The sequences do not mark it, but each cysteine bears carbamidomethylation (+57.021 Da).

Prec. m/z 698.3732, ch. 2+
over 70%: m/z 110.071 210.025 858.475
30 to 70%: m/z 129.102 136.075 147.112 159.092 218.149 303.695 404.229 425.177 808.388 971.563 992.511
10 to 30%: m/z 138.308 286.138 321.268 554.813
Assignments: imm(H) at 110.071, y1-18 at 129.102, y1 at 147.112, imm(W) at 159.092, y2 at 218.149, y3 at 404.229, b4 at 425.177, y11(2+) at 554.813, b9 at 808.388, y9 at 858.475, y10 at 971.563, b11 at 992.511
Top candidate: DATHLGGGVLAWAK
Confidence: 99%
Next best: n/a
Formula: C63H98N18O18; Share of listed intensity explained: 71%; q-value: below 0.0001; Protein: Probable adenylyltransferase/sulfurtransferase MoeZ (RAM_05685, A0A9R0U6I5); Position in protein: 369-382; Species: Amycolatopsis mediterranei; Neutral mass: 1394.732 Da; Order not shown by the fragments: D1-T3, G6-V9, L10-A11

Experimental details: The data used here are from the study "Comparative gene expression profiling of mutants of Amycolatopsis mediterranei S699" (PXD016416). Organism of origin: Amycolatopsis mediterranei S699. Conditions of this sample: material: cells. Enzyme used for proteolysis: trypsin. Mass spectrometer used: Q Exactive.